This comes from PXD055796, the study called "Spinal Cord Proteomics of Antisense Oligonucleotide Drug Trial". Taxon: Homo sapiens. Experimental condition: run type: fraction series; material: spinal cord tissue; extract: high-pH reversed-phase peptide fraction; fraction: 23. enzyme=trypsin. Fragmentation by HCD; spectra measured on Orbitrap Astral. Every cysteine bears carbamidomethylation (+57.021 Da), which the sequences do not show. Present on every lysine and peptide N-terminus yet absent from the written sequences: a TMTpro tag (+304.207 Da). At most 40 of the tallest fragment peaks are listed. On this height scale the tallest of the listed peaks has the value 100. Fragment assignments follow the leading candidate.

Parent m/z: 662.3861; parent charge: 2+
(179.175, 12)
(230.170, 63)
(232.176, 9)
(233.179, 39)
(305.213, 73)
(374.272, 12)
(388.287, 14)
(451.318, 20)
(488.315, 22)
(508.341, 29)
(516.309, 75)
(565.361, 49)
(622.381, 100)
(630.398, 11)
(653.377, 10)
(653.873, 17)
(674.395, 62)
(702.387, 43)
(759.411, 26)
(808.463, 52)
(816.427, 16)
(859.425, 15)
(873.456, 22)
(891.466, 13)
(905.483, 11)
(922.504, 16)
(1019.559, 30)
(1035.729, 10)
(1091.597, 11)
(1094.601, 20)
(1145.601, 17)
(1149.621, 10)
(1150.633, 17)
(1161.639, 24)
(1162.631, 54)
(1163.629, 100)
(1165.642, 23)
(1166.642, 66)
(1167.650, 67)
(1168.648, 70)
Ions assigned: y1 +K at 451.318, y2 +G at 508.341, y3 +G at 565.361, y4 +G at 622.381, y5 +W at 808.463, y6 +N at 922.504, b2 +PN at 516.309, b3 +W at 702.387, b4 +G at 759.411, b5 +G at 816.427, b6 +G at 873.456, y6-17 at 905.483, a1 at 374.272, a2 at 488.315, a3 at 674.395, parent-18^2 at 653.377, parent-17^2 at 653.873, whole tag at 305.213
Peptide: PNWGGGK
Confidence: firm
Not ruled out: none
Formula: C48[13C]14H96N12[15N]4O15 | Calculated monoisotopic mass: 1322.7592 Da | Precursor error: -1.2 ppm | Backbone bonds with an ion: 6 of 6 | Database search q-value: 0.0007 | Source protein: Cysteine and glycine-rich protein 1 (CSRP1, P21291) | Organism: Homo sapiens